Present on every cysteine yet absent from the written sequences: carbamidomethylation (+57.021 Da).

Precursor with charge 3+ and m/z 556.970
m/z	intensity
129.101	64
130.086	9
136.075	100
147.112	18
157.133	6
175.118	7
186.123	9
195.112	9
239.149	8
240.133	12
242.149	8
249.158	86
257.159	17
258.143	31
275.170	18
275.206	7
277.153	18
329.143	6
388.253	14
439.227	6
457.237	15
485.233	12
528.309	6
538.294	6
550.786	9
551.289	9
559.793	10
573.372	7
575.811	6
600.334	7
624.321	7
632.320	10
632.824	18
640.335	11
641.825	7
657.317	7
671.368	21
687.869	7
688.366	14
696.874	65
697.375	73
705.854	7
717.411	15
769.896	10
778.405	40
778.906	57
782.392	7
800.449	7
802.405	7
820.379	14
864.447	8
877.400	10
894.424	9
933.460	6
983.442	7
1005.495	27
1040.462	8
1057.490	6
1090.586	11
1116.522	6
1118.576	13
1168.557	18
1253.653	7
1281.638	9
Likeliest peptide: LYLEREEYGKLQK
P(correct): 0.99
Modifications: none
Share of listed intensity explained: 67%
Organism: Homo sapiens
Fragment annotation: immonium Y 136.075, a2 249.158, y11++ M+1 697.375, y11++ 696.874, y1-H2O 129.101, y12++ M+1 778.906, y12++ 778.405, y2-NH3 258.143, y1 147.112, b2 277.153, y2 275.170, y2-H2O 257.159, y3 388.253, y11-NH3++ 688.366, y10++ 640.335, b10-H2O++ 632.320, y12-NH3++ 769.896, prec-NH3+++ 551.289, internal GK 186.123, y1-NH3 130.086, b10 1281.638, internal LQ 242.149, a10 1253.653, y11-H2O++ 687.869, y5 573.372, y9++ 575.811, b7 933.460
Another precursor seems to contribute: KAITDAAMM[Oxidation]AEELKK/3 at m/z 555.96, with y2 275.206, b6 600.334, b7 671.368, y6 717.411, b8 802.405, y7 864.447

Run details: The origin of the sample is Homo sapiens. Recorded for this sample: clinical group: histologically normal; time: fetal; material: heart; extract: basic reversed-phase peptide fractionation; method: basic reversed-phase fractionation, LTQ Orbitrap Elite; fraction: 18. Proteolysis: trypsin. These are HCD spectra.